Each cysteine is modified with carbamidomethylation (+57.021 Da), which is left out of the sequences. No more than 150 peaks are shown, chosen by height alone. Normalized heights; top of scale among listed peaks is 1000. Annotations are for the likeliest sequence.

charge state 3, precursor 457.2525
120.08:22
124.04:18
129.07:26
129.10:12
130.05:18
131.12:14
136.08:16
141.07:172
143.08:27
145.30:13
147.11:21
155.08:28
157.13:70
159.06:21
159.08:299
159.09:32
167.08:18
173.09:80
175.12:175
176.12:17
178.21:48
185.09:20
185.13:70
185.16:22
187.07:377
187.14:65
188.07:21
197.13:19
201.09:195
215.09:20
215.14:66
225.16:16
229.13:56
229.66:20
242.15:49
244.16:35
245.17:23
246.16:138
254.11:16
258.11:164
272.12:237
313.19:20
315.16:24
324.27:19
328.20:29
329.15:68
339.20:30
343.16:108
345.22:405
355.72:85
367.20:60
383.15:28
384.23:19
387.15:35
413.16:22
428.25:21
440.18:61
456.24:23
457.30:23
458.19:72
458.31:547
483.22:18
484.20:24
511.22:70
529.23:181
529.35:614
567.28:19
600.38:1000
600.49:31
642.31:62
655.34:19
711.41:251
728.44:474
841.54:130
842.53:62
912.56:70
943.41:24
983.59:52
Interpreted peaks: 175.12 y(1), 246.16 y(2), 345.22 y(3), 229.66 y(4) 2+, 529.35 y(5), 600.38 y(6), 728.44 y(7), 912.56 y(9), 983.59 y(10), 187.07 b(2), 258.11 b(3), 387.15 b(4), 529.23 b(6), 642.31 b(7), 229.13 y(2)-NH3, 328.20 y(3)-NH3, 711.41 y(7)-NH3, 440.18 b(5)-H2O, 511.22 b(6)-H2O, 159.08 a(2), 143.08 int(AA), 157.13 int(AL-CO), 173.09 int(EA-CO), 185.13 int(AL), 201.09 int(EA), 242.15 int(LQ), 254.11 int(AEA-H2O), 272.12 int(AEA), 313.19 int(ALQ), 343.16 int(AEAA), 384.23 int(AALQ), 176.12 y(1) 13C, 188.07 b(2) 13C
Top candidate: GEAEAALQAALVAR
Estimated probability: 99%
Modifications: none | Elemental formula: C58H100N18O20 | Calculated monoisotopic mass: 1368.7361 Da | Precursor error: -0.3 ppm | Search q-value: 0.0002 | From protein: Leucine-rich repeat flightless-interacting protein 2 isoform X1 (LOC113504453, A0A7E5WP99) | Protein's organism: Trichoplusia ni | Order taken from the database: G1-E2

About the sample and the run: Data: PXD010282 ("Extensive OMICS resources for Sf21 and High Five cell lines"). Species listed for the study: Spodoptera frugiperda and Trichoplusia ni. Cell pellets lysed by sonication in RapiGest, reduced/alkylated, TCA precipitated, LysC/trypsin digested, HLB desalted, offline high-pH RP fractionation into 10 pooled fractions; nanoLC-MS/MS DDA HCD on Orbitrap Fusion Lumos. enzyme=trypsin. Peaks come from MaxQuant's processed lists, in which most multiply charged fragments are given as 1+.